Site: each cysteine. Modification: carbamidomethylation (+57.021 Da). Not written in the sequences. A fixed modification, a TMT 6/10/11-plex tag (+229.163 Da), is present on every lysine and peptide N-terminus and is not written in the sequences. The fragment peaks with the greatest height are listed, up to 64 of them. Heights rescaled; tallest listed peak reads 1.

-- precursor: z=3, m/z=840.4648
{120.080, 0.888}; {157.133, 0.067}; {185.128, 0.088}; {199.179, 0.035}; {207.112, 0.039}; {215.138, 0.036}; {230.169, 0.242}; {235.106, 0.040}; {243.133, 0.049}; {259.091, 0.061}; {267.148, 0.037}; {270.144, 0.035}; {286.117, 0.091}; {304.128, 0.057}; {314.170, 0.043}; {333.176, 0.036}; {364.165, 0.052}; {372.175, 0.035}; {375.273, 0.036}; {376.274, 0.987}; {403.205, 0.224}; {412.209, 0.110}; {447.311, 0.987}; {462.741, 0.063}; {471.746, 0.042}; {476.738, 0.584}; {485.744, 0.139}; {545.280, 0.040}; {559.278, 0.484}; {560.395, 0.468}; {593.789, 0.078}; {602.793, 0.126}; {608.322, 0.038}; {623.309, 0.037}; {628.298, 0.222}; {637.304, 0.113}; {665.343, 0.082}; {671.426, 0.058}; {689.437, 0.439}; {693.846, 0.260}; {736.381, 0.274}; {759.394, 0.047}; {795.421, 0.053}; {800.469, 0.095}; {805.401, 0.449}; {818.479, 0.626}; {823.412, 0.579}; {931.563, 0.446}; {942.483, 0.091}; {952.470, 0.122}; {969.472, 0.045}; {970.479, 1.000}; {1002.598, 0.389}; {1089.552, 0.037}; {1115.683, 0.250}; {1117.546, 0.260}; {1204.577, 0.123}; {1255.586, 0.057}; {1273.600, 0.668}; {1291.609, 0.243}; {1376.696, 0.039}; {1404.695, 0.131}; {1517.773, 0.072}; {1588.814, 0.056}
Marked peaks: [(376.274, "y1"), (447.311, "y2"), (560.395, "y3"), (689.437, "y4"), (818.479, "y5"), (931.563, "y6"), (1002.598, "y7"), (1115.683, "y8"), (608.322, "b4"), (665.343, "b5"), (736.381, "b6"), (823.412, "b7"), (970.479, "b8"), (1117.546, "b9"), (1204.577, "b10"), (1291.609, "b11"), (1404.695, "b12"), (1517.773, "b13"), (1588.814, "b14"), (671.426, "y4-H2O"), (800.469, "y5-H2O"), (805.401, "b7-H2O"), (952.470, "b8-H2O"), (1273.600, "b11-H2O"), (795.421, "a7"), (942.483, "a8"), (1089.552, "a9"), (1376.696, "a12"), (157.133, "internal LA-CO"), (185.128, "internal LA"), (207.112, "internal SF-CO"), (215.138, "internal IE-CO"), (235.106, "internal SF"), (243.133, "internal IE"), (259.091, "internal EE"), (314.170, "internal AIE"), (372.175, "internal IEE"), (120.080, "imm(F)"), (230.169, "intact tag")]
Candidate: YGGTGASFFSSILAIEELAK
ID confidence: near certain
Modifications: only the fixed ones | Chemical formula: C111[13C]8H185N23[15N]2O34 | Matched intensity: 78% | Backbone bonds with an ion: 16 of 19 | From protein: Short/branched chain specific acyl-CoA dehydrogenase, mitochondrial (ACADSB, A0ABI7X857) | Location: 147-166 | Precursor neutral mass: 2518.373 Da | Order taken from the database: Y1-T4

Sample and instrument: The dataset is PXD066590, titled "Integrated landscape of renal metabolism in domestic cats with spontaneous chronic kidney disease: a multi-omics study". Sample species: Felis catus. Conditions of this sample: material: kidney cortex. Protein cleavage by trypsin. Source instrument: Orbitrap Fusion Lumos.